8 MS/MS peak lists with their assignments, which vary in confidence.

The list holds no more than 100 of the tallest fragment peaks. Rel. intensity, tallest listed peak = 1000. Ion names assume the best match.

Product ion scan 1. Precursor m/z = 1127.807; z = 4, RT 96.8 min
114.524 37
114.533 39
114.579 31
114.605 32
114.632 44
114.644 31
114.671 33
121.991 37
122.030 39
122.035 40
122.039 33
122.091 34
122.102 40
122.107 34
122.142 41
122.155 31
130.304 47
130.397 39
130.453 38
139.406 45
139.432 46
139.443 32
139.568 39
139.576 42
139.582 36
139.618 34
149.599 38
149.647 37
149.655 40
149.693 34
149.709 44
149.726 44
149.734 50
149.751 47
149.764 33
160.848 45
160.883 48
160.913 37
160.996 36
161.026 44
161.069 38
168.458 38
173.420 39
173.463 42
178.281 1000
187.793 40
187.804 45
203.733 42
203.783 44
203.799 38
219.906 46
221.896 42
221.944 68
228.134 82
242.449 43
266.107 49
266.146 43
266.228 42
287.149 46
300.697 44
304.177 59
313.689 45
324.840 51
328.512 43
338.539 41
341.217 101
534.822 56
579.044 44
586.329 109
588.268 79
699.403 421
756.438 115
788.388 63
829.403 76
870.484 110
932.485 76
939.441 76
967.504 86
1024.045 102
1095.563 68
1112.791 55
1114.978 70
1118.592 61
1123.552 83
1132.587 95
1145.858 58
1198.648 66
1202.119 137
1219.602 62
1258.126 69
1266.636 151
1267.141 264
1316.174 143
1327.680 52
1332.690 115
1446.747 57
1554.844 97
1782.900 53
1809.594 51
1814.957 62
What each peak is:
699.403: y7
967.504: y18 2+
1024.045: y19 2+ +L
1202.119: y22 2+ +NNQ
1266.636: y23 2+ +E
1316.174: y24 2+ +V
304.177: b2 +FR
756.438: b6
870.484: b7 +N
1132.587: b9 +FD
1219.602: b10 +S
1332.690: b11 +L
1446.747: b12 +N
788.388: b13 2+ +E
1258.126: y23-NH3 2+
287.149: b2-NH3
341.217: int(LIN)
1267.141: y23 2+ isotope
Ranked matches:
- FRPELINFDSLNEDDAVENNQLAFDVAEREFGIPPVTTGK via the M+1 peak [highly likely]
Cleavages seen: 14 of 39
From protein: [F-actin]-monooxygenase MICAL2 (MICAL2, O94851)
Protein's organism: Homo sapiens
Order not fixed by the main ion series: F1-R2, P3-I6, F8-D9, D14-A16, N19-Q21, A23-I33, P34-K40

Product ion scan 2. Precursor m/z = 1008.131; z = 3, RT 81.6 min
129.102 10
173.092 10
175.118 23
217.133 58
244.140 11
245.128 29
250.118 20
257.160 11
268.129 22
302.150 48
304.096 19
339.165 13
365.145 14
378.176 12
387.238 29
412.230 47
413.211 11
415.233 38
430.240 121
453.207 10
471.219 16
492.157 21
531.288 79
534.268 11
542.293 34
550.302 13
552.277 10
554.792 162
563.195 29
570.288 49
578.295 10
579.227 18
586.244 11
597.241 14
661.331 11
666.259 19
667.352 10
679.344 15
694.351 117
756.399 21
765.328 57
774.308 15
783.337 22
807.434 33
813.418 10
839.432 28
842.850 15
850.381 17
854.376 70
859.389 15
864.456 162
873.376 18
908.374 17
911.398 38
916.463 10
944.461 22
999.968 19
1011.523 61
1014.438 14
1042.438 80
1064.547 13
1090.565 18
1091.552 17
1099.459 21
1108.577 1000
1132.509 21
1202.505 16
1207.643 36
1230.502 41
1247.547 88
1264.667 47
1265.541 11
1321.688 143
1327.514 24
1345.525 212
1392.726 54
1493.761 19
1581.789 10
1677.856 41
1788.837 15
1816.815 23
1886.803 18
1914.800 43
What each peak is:
175.118: y1 +R
430.240: y4 +PAS
531.288: y5 +T
694.351: y6 +Y
807.434: y7 +L
864.456: y8 +G
1011.523: y9 +F
1108.577: y10 +P
554.792: y10 2+
1207.643: y11 +V
1264.667: y12 +G
1321.688: y13 +G
1392.726: y14 +A
1493.761: y15 +T
1677.856: y17 +PS
839.432: y17 2+
244.140: b2 +SR
597.241: b5 +S[Phospho]VS
783.337: b7 +SV
854.376: b8 +A
911.398: b9 +G
1042.438: b10 +M
1099.459: b11 +G
1230.502: b12 +M
1345.525: b13 +D
908.374: b19 2+
1914.800: b20 +V
413.211: y4-NH3
339.165: y6-NH3 2+
1090.565: y10-H2O
1091.552: y10-NH3
412.230: b4-H3PO4
579.227: b5-H2O
666.259: b6-H2O
765.328: b7-H2O
756.399: b8-H3PO4
813.418: b9-H3PO4
944.461: b10-H3PO4
1247.547: b13-H3PO4
1327.514: b13-H2O
859.389: b19-H3PO4 2+
1816.815: b20-H3PO4
1014.438: a10
1202.505: a12
1886.803: a20
173.092: int(TA)
217.133: int(PF-CO)
245.128: int(PF)
302.150: int(PFG)
304.096: int(GMD)
415.233: int(PFGL)
471.219: int(PSTAGG)
578.295: int(PFGLY)
679.344: int(PFGLYT)
Ranked matches:
- SRS[Phospho]VSSVAGMGMDPSTAGGVPFGLYTPASR [highly likely]
Cleavages seen: 22 of 29
From protein: E3 ubiquitin-protein ligase ZNRF1 (ZNRF1, Q8ND25)
Protein's organism: Homo sapiens
Order not fixed by the main ion series: S1-R2, S3-S5, S6-V7, P14-S15, P27-S29

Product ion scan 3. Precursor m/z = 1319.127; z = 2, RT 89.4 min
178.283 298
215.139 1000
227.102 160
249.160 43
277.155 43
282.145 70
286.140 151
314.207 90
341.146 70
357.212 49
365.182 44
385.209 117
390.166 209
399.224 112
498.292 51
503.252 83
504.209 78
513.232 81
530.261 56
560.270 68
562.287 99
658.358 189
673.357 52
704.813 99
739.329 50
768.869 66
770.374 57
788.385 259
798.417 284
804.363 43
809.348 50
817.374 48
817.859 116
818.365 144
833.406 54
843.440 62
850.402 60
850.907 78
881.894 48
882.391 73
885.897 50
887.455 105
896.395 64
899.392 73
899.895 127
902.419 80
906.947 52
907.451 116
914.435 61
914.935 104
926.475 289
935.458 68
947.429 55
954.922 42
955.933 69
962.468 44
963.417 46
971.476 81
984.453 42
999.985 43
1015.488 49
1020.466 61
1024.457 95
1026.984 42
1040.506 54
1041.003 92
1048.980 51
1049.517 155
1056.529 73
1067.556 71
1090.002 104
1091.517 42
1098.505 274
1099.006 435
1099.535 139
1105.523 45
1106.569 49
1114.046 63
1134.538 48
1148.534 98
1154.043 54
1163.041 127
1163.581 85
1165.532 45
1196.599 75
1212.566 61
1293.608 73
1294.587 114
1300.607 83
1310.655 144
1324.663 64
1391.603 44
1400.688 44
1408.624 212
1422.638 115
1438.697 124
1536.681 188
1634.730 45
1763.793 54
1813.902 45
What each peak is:
215.139: y2 +PV
314.207: y3 +V
843.440: b9
1024.457: b10 +T[Phospho]
1293.608: b13 +PTA
1422.638: b14 +E
1536.681: b15 +N
817.374: b16 2+ +P
881.894: b17 2+ +E
963.417: b18 2+ +Y
1105.523: y20-H2O 2+
926.475: b10-H3PO4
1324.663: b14-H3PO4
1438.697: b15-H3PO4
914.435: b18-H3PO4 2+
954.922: b18-NH3 2+
282.145: int(PPS)
286.140: int(PST)
341.146: int(ENP)
385.209: int(GLDV)
390.166: int(PEY)
399.224: int(LGLD)
503.252: int(PEYL)
504.209: int(NPEY)
513.232: int(PTAEN)
530.261: int(PPSTF)
560.270: int(PEYLG)
658.358: int(PPSTFK)
673.357: int(PEYLGL)
882.391: b17 2+ isotope
914.935: b18-H3PO4 2+ isotope
Ranked matches:
- GAPPSTFKGT[Phospho]PTAENPEYLGLDVPV [highly likely]
Cleavages seen: 10 of 24
From protein: Receptor tyrosine-protein kinase erbB-2 (ERBB2, P04626)
Protein's organism: Homo sapiens
Order not fixed by the main ion series: G1-G9, P11-A13, L19-D22, P24-V25

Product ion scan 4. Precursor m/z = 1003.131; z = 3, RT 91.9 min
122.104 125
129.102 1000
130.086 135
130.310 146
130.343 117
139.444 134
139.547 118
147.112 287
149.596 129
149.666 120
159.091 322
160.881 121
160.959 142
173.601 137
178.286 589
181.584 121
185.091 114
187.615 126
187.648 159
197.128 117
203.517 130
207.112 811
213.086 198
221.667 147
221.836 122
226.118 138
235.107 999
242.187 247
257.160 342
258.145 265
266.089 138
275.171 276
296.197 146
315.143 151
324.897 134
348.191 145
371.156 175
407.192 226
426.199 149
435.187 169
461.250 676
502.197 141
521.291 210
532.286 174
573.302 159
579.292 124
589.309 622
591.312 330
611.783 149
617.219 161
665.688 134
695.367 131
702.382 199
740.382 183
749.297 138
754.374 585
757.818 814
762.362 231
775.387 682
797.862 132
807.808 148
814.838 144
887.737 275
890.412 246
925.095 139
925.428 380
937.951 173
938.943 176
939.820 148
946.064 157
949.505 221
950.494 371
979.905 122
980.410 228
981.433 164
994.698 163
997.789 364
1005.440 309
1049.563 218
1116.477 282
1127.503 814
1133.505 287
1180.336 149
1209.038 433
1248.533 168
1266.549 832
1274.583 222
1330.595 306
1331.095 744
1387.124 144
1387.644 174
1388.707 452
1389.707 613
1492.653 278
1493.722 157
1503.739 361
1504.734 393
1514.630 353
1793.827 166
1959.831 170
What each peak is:
147.112: y1 +K
275.171: y2 +Q
461.250: y3 +W
532.286: y4 +A
589.309: y5 +G
775.387: y6 +W
890.412: y7 +D
1005.440: y8 +D
1133.505: y9 +Q
1514.630: y12 +PFD[Cation:Na]
757.818: y12 2+
979.905: y16 2+
1127.503: y19 2+ +PVV
1209.038: y20 2+ +Y
1266.549: y21 2+ +D
1330.595: y22 2+ +K
925.095: y23 3+ +I
235.107: b2 +SF
348.191: b3 +I
591.312: b5 +KD
754.374: b6 +Y
950.494: b8 +PV
1049.563: b9 +V
937.951: b16 2+
129.102: y1-H2O
130.086: y1-NH3
257.160: y2-H2O
258.145: y2-NH3
1116.477: y9-NH3
749.297: y12-NH3 2+
573.302: b5-H2O
207.112: a2
185.091: int(DP-CO)
197.128: int(PV)
213.086: int(DP)
242.187: int(IK)
296.197: int(PVV)
315.143: int(WQ)
407.192: int(KDY)
159.091: immonium W
925.428: y23 3+ isotope
980.410: y16 2+ isotope
1331.095: y22 2+ isotope
Ranked matches:
- SFIKDYPVVSIEDPFDQDDWGAWQK with a sodium ion in place of a proton (+21.982 Da) (unlocalised) [highly likely]
From protein: Alpha-enolase (ENO1, P06733)
Protein's organism: Homo sapiens

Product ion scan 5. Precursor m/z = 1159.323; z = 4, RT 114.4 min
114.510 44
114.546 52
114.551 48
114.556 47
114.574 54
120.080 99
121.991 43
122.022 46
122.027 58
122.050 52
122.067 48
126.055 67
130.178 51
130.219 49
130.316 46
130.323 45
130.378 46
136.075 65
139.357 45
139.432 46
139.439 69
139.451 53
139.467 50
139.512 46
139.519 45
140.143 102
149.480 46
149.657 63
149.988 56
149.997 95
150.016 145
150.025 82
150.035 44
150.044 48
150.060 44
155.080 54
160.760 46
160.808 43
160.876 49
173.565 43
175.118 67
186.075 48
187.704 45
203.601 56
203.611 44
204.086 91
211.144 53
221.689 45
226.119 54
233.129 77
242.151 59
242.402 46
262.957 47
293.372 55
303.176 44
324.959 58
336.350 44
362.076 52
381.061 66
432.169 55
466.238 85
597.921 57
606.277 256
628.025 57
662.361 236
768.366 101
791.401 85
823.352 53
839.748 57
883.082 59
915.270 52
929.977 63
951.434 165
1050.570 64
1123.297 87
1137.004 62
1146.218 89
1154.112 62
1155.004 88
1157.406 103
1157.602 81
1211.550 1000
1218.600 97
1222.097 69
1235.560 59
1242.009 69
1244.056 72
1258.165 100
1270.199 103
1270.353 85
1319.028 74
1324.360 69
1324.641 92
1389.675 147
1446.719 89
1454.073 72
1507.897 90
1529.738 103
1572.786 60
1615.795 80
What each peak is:
175.118: y1 +R
303.176: y2 +Q
466.238: y3 +Y
662.361: y5 +PV
791.401: y6 +E
951.434: y7 +C[Carbamidomethyl]
1211.550: y9 +PY
606.277: y9 2+
1324.641: y10 +L
432.169: b3 +WNM
768.366: b12 2+
929.977: b15 2+ +PLL
1572.786: b28-H2O 2+
120.080: immonium F
136.075: immonium Y
Ranked matches:
- WNMLKDEDKDLFPLLEC[Carbamidomethyl]LSSVATALQSGFLPYC[Carbamidomethyl]EPVYQR via the M+1 peak [highly likely]
Cleavages seen: 11 of 38
From protein: Transportin-1 (TNPO1, Q92973)
Protein's organism: Homo sapiens
Order not fixed by the main ion series: W1-M3, L4-F12, P13-L15, E16-F29, P31-Y32, P35-V36

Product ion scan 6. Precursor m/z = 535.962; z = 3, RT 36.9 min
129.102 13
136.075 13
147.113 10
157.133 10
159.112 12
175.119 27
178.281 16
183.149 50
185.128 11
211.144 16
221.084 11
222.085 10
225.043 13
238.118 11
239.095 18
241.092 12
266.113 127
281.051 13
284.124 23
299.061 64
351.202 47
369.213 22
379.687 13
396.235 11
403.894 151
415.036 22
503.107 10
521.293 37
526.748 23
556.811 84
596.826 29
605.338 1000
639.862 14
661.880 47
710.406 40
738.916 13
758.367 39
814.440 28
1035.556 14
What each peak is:
175.119: y1 +R
814.440: y8
521.293: y10 2+ +AR
556.811: y11 2+ +A
605.338: y12 2+ +P
661.880: y13 2+ +L
710.406: y14 2+ +P
738.916: y15 2+ +G
284.124: b3 +EGP
596.826: y12-NH3 2+
266.113: b3-H2O
183.149: int(PL-CO)
211.144: int(PL)
396.235: int(PAAR)
Ranked matches:
- EGPLPAARPAGATLER [almost certain]
Cleavages seen: 8 of 15
From protein: Receptor tyrosine-protein kinase erbB-2 (ERBB2, P04626)
Protein's organism: Homo sapiens
Order not fixed by the main ion series: A7-R8, P9-E15

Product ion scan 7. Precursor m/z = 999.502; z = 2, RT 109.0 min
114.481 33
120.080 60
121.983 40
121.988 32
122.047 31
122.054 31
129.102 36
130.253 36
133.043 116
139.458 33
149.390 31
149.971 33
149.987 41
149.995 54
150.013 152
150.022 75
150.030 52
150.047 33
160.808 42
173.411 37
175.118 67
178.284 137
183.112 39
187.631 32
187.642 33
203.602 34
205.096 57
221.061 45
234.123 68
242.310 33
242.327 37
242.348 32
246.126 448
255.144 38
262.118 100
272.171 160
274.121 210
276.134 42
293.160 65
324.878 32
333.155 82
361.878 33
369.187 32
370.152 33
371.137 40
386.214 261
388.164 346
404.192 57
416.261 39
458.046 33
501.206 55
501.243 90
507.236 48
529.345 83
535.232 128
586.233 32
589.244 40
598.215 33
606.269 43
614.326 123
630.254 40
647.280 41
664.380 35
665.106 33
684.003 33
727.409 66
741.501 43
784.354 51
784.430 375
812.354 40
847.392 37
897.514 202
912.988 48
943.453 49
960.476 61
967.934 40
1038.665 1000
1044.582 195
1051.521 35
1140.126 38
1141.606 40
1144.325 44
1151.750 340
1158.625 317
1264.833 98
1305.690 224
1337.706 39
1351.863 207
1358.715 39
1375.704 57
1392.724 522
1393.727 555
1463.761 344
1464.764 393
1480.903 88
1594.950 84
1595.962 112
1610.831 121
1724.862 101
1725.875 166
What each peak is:
175.118: y1 +R
272.171: y2 +P
386.214: y3 +N
501.243: y4 +D
614.326: y5 +L
727.409: y6 +L
784.430: y7 +G
897.514: y8 +L
1044.582: y9 +F
1158.625: y10 +N
1305.690: y11 +F
1392.724: y12 +S
1463.761: y13 +A
1610.831: y14 +F
1724.862: y15 +N
274.121: b2 +C[Carbamidomethyl]I
388.164: b3 +N
535.232: b4 +F
606.269: b5 +A
255.144: y2-NH3
369.187: y3-NH3
1141.606: y10-NH3
1375.704: y12-NH3
370.152: b3-H2O
371.137: b3-NH3
589.244: b5-NH3
133.043: a1
246.126: a2
507.236: a4
234.123: int(NF-CO)
262.118: int(NF)
333.155: int(NFA)
120.080: immonium F
1393.727: y12 isotope
1464.764: y13 isotope
1725.875: y15 isotope
Ranked matches:
- C[Carbamidomethyl]INFASFNFLGLLDNPR [almost certain]
Cleavages seen: 15 of 16
From protein: Serine palmitoyltransferase 1 (SPTLC1, O15269)
Protein's organism: Homo sapiens
Order not fixed by the main ion series: C1-I2

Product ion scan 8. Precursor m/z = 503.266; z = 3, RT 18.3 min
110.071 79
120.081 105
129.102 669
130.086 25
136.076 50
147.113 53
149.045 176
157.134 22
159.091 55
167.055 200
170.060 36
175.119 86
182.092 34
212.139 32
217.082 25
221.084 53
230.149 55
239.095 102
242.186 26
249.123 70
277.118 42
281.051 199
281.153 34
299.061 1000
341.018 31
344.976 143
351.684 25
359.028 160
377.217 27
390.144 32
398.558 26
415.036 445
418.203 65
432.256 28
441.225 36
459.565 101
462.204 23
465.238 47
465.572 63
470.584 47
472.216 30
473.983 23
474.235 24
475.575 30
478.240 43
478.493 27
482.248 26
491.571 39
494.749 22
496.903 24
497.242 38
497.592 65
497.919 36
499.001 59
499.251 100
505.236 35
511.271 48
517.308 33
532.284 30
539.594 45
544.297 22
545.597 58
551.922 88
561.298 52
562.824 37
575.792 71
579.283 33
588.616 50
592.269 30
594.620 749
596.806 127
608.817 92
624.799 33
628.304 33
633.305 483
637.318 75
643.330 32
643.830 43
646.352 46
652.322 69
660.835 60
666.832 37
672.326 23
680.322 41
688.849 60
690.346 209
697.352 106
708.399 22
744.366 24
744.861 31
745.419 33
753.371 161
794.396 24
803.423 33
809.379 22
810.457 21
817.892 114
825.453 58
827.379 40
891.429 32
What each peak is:
175.119: y1 +R
794.396: y7
511.271: y9 2+ +AR
575.792: y10 2+ +E
633.305: y11 2+ +D
465.238: y12 3+ +K
242.186: b2 +LK
666.832: b12 2+
680.322: y6-NH3
465.572: y12 3+ isotope
Ranked matches:
- LKDEARPC[Carbamidomethyl]PPAPR via the M+1 peak [about even]

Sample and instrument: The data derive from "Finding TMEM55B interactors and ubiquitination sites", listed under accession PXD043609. Organism of origin: Homo sapiens. The study asks how the lysosomal protein TMEM55B coordinates cellular responses to oxidative stress. GFP-tagged TMEM55B (wild type or the PPXY-motif mutant P66A) was immunoprecipitated from U2OS cells treated with or without sodium arsenite, and the interactors and ubiquitination sites of TMEM55B were identified by mass spectrometry. Sample details: strain: U2OS; material: cells; genotype: overexpression of TMEM55B-GFP; extract: GFP immunoprecipitation, gel bands. Enzymatic digestion was performed using trypsin. Instrument used: Orbitrap Fusion Lumos. Fragmentation used: HCD.